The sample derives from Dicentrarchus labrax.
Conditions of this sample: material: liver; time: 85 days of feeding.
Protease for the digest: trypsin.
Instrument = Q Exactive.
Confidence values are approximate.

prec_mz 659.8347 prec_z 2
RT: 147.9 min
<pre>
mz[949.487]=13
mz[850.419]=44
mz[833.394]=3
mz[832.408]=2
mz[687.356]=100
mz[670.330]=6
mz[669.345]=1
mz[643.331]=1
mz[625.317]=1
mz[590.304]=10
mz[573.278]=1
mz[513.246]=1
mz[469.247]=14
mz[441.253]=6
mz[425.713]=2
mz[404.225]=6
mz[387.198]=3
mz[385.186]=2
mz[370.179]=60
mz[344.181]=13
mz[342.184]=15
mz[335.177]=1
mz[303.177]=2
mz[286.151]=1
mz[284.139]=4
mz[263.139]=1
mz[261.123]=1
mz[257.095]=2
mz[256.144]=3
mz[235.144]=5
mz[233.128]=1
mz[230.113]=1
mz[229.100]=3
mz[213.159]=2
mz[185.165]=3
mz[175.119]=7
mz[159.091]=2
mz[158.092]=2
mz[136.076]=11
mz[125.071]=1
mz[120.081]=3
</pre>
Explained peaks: 136.076 [immonium Y] | 158.092 [y1-17] | 159.091 [immonium W] | 175.119 [y1] | 185.165 [internal IV-28] | 213.159 [internal IV] | 229.100 [a2] | 230.113 [internal TQ] | 233.128 [internal YP-28] | 235.144 [internal VY-28] | 256.144 [internal PW-28] | 257.095 [b2] | 261.123 [internal YP] | 263.139 [internal VY] | 284.139 [internal PW] | 286.151 [y2-17] | 303.177 [y2] | 335.177 [y5-18^2+] | 342.184 [a3] | 344.181 [y5^2+] | 370.179 [b3] | 385.186 [internal PWT] | 387.198 [y3-17] | 404.225 [y3] | 425.713 [y6^2+] | 441.253 [a4] | 469.247 [b4] | 513.246 [internal PWTQ] | 573.278 [y4-17] | 590.304 [y4] | 669.345 [y5-18] | 670.330 [y5-17] | 687.356 [y5] | 832.408 [y6-18] | 833.394 [y6-17] | 850.419 [y6] | 949.487 [y7]
Best candidate: C[+39.9949]LIVYPWTQR [0.75]
Precursor neutral mass: 1317.655 Da